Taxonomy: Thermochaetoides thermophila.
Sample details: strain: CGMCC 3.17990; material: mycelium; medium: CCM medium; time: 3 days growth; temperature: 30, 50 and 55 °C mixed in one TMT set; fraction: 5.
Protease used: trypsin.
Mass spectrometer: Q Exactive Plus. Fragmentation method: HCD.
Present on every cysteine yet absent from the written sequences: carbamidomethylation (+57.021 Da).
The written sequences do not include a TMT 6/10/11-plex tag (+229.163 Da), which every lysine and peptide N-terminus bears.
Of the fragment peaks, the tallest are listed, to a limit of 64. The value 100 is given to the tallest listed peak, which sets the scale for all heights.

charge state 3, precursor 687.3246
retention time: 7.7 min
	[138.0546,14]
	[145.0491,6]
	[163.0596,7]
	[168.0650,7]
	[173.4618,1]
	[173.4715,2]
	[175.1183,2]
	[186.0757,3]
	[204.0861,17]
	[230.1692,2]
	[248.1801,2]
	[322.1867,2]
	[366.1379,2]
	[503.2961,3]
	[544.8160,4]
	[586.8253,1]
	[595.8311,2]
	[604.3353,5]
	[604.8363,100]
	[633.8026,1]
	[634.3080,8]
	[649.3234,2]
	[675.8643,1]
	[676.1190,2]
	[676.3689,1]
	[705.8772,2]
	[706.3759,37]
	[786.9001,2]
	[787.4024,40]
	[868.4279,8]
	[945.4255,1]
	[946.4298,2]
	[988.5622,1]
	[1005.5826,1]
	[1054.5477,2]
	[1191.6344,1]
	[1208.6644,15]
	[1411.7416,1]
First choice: ATTN(HexNAc2Hex4)ITR
Probability: 90%
Could also be: none found
Modifications: an N-glycan of composition HexNAc2Hex4 on N4
Chemical formula: C79[13C]4H143N14[15N]O44
Calculated mass: 2058.9518 Da
Precursor error: +0.1 ppm
Share of listed intensity explained: 82%
Species: Chaetomium thermophilum
Neutral mass: 2058.952 Da
Ion assignments: {"138.0546": "oxonium HexNAc fragment", "168.0650": "oxonium HexNAc-2H2O", "175.1183": "y1", "186.0757": "oxonium HexNAc-H2O", "204.0861": "oxonium HexNAc", "230.1692": "cleaved tag", "366.1379": "oxonium HexHexNAc", "503.2961": "b3", "604.3353": "y5", "604.8363": "Y1(2+)", "706.3759": "Y2(2+)", "787.4024": "Y3(2+)", "868.4279": "Y4(2+)", "1005.5826": "Y0", "1208.6644": "Y1", "1411.7416": "Y2"}